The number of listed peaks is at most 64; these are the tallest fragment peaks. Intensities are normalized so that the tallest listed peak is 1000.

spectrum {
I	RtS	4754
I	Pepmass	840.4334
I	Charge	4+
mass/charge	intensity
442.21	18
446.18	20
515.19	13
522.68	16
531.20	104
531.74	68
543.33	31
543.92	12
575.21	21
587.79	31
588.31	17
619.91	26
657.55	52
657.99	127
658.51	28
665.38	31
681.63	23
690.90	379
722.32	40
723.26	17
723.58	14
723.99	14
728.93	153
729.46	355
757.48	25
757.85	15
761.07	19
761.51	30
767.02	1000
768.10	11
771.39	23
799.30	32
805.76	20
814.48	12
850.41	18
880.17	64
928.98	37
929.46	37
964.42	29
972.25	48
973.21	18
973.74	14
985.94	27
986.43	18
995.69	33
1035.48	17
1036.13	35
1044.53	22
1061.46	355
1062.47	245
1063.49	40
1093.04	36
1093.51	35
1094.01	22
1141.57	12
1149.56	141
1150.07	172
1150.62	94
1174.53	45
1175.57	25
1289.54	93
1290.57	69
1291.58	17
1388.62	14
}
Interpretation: [+304.2071]-HGPGK[+304.2071]PFPDEWNVDLPNQFEAAER
ID confidence: very high, 99%
Mods: a TMTpro tag on the N-terminus and a TMTpro tag on K5 | Elemental formula: C140[13C]14H226N36[15N]4O44 | Error: +0.5 ppm | Intensity explained: 71% | Bond coverage: 11 of 23 | Organism: Streptomyces formicae | Observed mass: 3357.704 Da
Ion assignments:
446.18,y4+
531.20,y9++
543.33,b5++
575.21,y5+
587.79,y10++
657.99,b12+++
665.38,b7++
690.90,b13+++
722.32,y6+
723.26,y6+ 13C
729.46,b14+++
767.02,b15+++
771.39,b9++
964.42,y8+
985.94,b12++
1044.53,y9-NH3+
1061.46,y9+
1062.47,y9+ 13C
1093.04,b14++
1150.07,b15++
1174.53,y10+
1175.57,y10+ 13C
1289.54,y11+
1290.57,y11+ 13C
1388.62,y12+

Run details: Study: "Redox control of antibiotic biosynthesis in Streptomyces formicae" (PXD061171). This sample is of Streptomyces formicae origin. Experimental condition: material: whole-cell biomass; medium: SFM agar; time: 5 days growth. Digest: trypsin. Fragmentation was carried out by CID, with Orbitrap Eclipse as the instrument. Fragment m/z values are accurate only to about 0.5.